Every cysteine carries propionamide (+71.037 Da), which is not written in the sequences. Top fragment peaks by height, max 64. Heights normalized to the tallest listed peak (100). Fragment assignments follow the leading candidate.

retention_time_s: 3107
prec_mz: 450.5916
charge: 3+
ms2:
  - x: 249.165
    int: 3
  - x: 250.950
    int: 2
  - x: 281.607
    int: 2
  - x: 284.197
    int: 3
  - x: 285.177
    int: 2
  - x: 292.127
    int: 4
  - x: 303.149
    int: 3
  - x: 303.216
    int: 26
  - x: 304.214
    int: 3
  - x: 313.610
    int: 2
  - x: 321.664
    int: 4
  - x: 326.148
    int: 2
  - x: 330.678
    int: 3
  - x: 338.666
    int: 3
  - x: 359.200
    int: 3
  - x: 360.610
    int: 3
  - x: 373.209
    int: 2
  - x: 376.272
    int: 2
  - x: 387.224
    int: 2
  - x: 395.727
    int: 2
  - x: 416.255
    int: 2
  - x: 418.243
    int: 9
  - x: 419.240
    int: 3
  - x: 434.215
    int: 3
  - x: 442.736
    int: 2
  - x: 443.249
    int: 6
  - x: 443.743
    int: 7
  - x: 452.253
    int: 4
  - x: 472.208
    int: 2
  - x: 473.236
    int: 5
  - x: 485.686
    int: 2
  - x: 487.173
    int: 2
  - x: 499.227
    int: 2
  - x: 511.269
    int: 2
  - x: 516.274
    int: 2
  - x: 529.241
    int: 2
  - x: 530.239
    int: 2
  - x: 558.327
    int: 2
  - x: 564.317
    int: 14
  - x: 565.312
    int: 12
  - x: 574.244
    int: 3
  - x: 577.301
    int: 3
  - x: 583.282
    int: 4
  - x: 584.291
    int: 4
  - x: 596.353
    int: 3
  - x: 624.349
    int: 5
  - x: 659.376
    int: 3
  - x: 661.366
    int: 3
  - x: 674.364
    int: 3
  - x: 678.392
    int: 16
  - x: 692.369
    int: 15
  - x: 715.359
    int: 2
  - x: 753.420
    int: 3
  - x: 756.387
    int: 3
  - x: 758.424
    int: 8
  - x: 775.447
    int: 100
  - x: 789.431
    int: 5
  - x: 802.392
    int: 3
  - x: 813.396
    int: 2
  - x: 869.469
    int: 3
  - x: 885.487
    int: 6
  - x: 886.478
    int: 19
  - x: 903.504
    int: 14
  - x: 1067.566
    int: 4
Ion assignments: 303.216 [y2]; 418.243 [y3]; 565.312 [y4]; 678.392 [y5]; 775.447 [y6]; 903.504 [y7]; 452.253 [y7^2]; 284.197 [b3]; 661.366 [y5-17]; 758.424 [y6-17]; 885.487 [y7-18]; 886.478 [y7-17]; 443.249 [y7-18^2]; 443.743 [y7-17^2]; 292.127 [internal YQ]; 473.236 [internal PLFD]
Candidate sequences:
  AVLYQPLFDKR, probability 0.99
Modifications: none
Molecular formula: C64H100N16O16
Monoisotopic mass: 1348.7503 Da
Backbone bonds with an ion: 7 of 10
Protein match: Nucleosome assembly protein 1-like 1 (NAP1L1, P55209)
Species: Homo sapiens
Precursor neutral mass: 1348.753 Da
Specificity: one end was not made by the enzyme

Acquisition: The sample derives from Homo sapiens. Sample conditions: material: cerebral cortex; clinical group: Alzheimer disease; extract: sarkosyl-insoluble fraction. Protease: trypsin. The experiment used timsTOF Pro as its mass spectrometer.